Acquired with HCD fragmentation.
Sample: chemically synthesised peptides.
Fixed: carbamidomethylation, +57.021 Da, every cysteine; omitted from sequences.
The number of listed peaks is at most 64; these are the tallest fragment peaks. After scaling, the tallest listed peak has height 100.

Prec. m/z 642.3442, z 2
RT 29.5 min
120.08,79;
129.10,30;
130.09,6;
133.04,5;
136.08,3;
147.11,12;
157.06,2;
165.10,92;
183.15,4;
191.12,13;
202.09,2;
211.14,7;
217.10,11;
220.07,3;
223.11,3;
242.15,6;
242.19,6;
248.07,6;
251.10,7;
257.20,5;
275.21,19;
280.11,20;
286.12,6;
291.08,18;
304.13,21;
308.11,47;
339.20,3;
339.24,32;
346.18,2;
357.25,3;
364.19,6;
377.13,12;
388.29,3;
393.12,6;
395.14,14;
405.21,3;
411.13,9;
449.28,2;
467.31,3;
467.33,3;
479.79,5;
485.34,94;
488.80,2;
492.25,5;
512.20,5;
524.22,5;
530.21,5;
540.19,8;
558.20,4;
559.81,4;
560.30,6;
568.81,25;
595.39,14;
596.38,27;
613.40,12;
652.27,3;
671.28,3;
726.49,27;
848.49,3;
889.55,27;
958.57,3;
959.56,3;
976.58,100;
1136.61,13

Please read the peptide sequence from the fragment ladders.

The precursor, m/z 642.3442 with charge state 2+, has neutral mass 1282.674 Da.

For the y series, read from the C-terminus and start from water plus a proton (19.018):
y1 147.11: +128.09 = K
y2 275.21: +128.10 = K
y3 388.29: +113.08 = L/I
y4 485.34: +97.05 = P
y5 613.40: +128.06 = Q
y6 726.49: +113.09 = L/I
y7 889.55: +163.06 = Y
y8 976.58: +87.03 = S
y9 1136.61: +160.03 = C(+57.02)
MH+ exceeds the last y ion by 147.07, corresponding to F

Series: b; read from: N-terminus; start: a proton (1.007):
b2 308.11: +307.10 = a gap that fits C(+57.02) + F (order open)
b3 395.14: +87.03 = S
b4 558.20: +163.06 = Y
b5 671.28: +113.08 = L/I

Peptide match FCSYIQPLKK; calc. mass 1282.674 Da. The mass differences alone cannot distinguish L from I.

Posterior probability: 99%
Peak assignments:
120.08	imm. F
129.10	y1-H2O
130.09	y1-NH3
133.04	imm. C(cam)
136.08	imm. Y
147.11	y1
183.15	internal PL-CO
211.14	internal PL
220.07	internal CS-CO
223.11	internal SY-CO
242.15	internal IQ
242.19	internal LK
248.07	internal CS
251.10	internal SY
257.20	y2-H2O
275.21	y2
280.11	a2
308.11	b2
339.20	internal IQP
339.24	internal PLK
346.18	internal SYI-H2O
364.19	internal SYI
377.13	b3-H2O
388.29	y3
393.12	internal CSY-H2O
395.14	b3
405.21	internal YIQ
411.13	internal CSY
479.79	y8-H2O^2
485.34	y4
488.80	y8^2
492.25	internal SYIQ
524.22	internal CSYI
530.21	a4
540.19	b4-H2O
558.20	b4
559.81	y9-H2O^2
560.30	y9-NH3^2
568.81	y9^2
596.38	y5-NH3
613.40	y5
671.28	b5
726.49	y6
889.55	y7
958.57	y8-H2O
959.56	y8-NH3
976.58	y8
1136.61	y9